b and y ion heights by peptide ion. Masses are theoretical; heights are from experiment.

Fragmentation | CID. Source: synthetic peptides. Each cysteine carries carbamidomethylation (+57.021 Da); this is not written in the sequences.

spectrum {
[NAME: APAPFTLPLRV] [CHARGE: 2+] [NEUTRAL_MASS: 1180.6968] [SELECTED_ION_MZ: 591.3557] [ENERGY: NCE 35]
Product m/z;rel_int;Ion
1064.625;20;b10+
1013.614;310;y9+
942.577;640;y8+
908.524;10;b9+
845.524;60;y7+
698.456;400;y6+
597.408;130;y5+
585.303;30;b6+
555.837;220;y10++
507.311;1000;y9++
484.324;400;y4+
471.792;760;y8++
423.266;40;y7++
337.187;20;b4+
299.208;40;y5++
274.187;20;y2+
240.134;110;b3+
169.097;40;b2+
}

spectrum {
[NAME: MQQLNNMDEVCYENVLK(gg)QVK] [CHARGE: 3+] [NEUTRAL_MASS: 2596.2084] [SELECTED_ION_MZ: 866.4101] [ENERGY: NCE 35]
Product m/z;rel_int;Ion
1622.821;10;y12+
1493.778;20;y11+
1394.710;110;y10+
1363.544;30;b11+
1234.679;110;y9+
1233.591;30;y19++
1226.059;70;b19++
1203.513;70;b10+
1176.525;40;b18++
1169.562;1000;y18++
1112.495;70;b17++
1104.445;80;b9+
1071.616;110;y8+
1048.991;810;y16++
991.969;370;y15++
975.402;60;b8+
942.573;140;y7+
934.948;210;y14++
869.427;20;y13++
828.530;200;y6+
811.914;80;y12++
747.393;80;y11++
729.335;330;b6+
697.858;140;y10++
617.843;120;y9++
616.378;230;y4+
615.292;50;b5+
536.311;20;y8++
501.249;100;b4+
471.790;20;y7++
388.165;140;b3+
374.240;80;y3+
260.106;60;b2+
}

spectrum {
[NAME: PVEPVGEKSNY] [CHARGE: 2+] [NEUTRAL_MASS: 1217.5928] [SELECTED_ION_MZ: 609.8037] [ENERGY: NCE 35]
Product m/z;rel_int;Ion
1121.547;20;y10+
1037.526;10;b10+
1022.479;270;y9+
923.483;20;b9+
893.436;1000;y8+
836.451;40;b8+
796.384;40;y7+
708.356;120;b7+
697.315;170;y6+
640.294;30;y5+
579.314;30;b6+
561.277;20;y10++
522.292;80;b5+
519.267;60;b10++
511.251;220;y4+
447.222;50;y8++
423.224;20;b4+
383.156;30;y3+
326.171;430;b3+
296.124;10;y2+
197.128;170;b2+
}

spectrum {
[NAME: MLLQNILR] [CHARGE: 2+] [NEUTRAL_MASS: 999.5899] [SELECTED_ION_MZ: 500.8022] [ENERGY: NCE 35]
Product m/z;rel_int;Ion
869.557;100;y7+
826.486;60;b7+
756.473;1000;y6+
713.401;50;b6+
643.389;470;y5+
600.317;20;b5+
515.330;280;y4+
486.274;80;b4+
435.282;90;y7++
401.287;60;y3+
378.740;270;y6++
358.216;140;b3+
288.203;160;y2+
245.132;340;b2+
175.119;70;y1+
}

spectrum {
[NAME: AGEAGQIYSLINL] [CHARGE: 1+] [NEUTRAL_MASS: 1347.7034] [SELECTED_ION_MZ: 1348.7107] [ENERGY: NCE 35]
Product m/z;rel_int;Ion
1277.674;10;y12+
1220.652;20;y11+
1217.616;350;b12+
1103.573;1000;b11+
1091.609;30;y10+
1020.572;30;y9+
990.489;510;b10+
877.405;100;b9+
835.492;50;y7+
790.373;210;b8+
722.408;60;y6+
627.310;120;b7+
514.226;30;b6+
}

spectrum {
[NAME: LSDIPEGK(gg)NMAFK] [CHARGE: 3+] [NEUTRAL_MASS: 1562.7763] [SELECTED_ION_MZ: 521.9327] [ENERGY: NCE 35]
Product m/z;rel_int;Ion
1135.556;10;y9+
909.461;10;y7+
725.853;410;y12++
709.343;10;b12++
682.337;540;y11++
655.330;10;b6+
624.824;90;y10++
610.302;50;y5+
568.282;1000;y9++
496.259;110;y4+
477.748;50;b8++
455.234;70;y7++
429.234;80;b4+
426.723;20;y6++
365.218;20;y3+
316.150;90;b3+
294.181;20;y2+
201.123;100;b2+
}

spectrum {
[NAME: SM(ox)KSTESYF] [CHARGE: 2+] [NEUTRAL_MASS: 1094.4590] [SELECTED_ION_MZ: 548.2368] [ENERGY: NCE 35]
Product m/z;rel_int;Ion
930.387;1000;b8+
861.399;350;y7+
767.324;420;b7+
733.304;70;y6+
680.292;470;b6+
646.272;50;y5+
504.721;50;y8++
465.697;940;b8++
450.202;80;b4+
416.182;200;y3+
384.166;40;b7++
363.170;110;b3+
340.650;20;b6++
329.150;370;y2+
276.128;10;b5++
235.075;140;b2+
166.086;270;y1+
}